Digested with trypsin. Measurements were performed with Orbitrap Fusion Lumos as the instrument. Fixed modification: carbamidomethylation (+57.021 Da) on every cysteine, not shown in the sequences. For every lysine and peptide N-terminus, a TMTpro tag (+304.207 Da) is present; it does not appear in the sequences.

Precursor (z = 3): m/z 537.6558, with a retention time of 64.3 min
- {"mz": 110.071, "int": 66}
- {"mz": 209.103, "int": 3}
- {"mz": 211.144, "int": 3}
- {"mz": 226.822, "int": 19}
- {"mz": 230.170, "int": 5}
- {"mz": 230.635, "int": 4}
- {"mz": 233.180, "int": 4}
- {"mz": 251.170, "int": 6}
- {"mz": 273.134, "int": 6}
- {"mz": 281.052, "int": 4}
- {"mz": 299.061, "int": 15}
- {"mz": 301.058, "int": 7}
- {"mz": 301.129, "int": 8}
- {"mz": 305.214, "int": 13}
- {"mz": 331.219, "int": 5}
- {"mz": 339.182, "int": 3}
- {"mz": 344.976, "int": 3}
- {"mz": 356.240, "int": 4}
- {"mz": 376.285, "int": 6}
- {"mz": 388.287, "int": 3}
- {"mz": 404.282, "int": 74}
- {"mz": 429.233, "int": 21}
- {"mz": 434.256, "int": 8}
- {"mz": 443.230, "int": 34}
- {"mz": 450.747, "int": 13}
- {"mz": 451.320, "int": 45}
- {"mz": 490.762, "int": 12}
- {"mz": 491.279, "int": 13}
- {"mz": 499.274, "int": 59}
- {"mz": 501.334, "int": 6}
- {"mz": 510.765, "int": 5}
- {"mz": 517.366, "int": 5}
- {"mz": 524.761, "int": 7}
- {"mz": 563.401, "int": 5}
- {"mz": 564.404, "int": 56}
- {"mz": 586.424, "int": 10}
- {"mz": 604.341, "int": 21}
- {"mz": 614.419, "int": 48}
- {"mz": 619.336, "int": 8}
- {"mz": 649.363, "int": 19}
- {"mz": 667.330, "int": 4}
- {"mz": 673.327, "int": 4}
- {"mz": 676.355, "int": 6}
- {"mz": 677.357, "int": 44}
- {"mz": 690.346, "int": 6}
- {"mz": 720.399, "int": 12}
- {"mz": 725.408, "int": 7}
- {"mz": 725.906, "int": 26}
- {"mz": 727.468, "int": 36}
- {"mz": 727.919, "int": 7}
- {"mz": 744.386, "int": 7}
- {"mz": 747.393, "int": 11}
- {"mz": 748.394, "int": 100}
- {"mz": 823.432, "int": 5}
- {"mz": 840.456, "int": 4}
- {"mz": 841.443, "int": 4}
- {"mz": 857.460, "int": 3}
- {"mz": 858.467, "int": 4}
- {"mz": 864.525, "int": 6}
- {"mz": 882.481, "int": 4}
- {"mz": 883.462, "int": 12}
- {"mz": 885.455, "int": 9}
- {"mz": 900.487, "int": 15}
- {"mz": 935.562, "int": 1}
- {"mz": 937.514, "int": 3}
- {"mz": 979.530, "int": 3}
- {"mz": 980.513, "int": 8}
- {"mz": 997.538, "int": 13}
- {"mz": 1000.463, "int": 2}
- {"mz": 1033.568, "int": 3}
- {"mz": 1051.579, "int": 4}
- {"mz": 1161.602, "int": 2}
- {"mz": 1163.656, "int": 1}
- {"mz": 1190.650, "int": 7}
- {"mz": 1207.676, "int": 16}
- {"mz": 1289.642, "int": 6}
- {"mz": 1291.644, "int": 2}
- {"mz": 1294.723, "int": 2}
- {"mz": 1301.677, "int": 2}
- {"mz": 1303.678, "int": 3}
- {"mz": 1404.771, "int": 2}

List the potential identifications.
VPLPPLTEERR
Confidence: very strong, 99%

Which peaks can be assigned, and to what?
y3++ (230.64), intact tag (305.21), y2 (331.22), a1 (376.29), b1 (404.28), y3-NH3 (443.23), y7++ (450.75), y8-NH3++ (490.76), y8++ (499.27), b2 (501.33), a3 (586.42), y10++ (604.34), b3 (614.42), int PPLTEE (667.33), y5-NH3 (673.33), y5 (690.35), y7-H2O (882.48), y7-NH3 (883.46), y7 (900.49), y8-H2O (979.53), y8-NH3 (980.51), y8 (997.54), y10-NH3 (1190.65), y10 (1207.68)
Likely co-fragmented peptide: EGWAHYLK [z=3] - y1 (451.32), b2 (491.28), y2 (564.40), b3 (677.36), y3 (727.47), b4 (748.39), y4 (864.53), b5 (885.46), y5 (935.56), b7 (1161.60)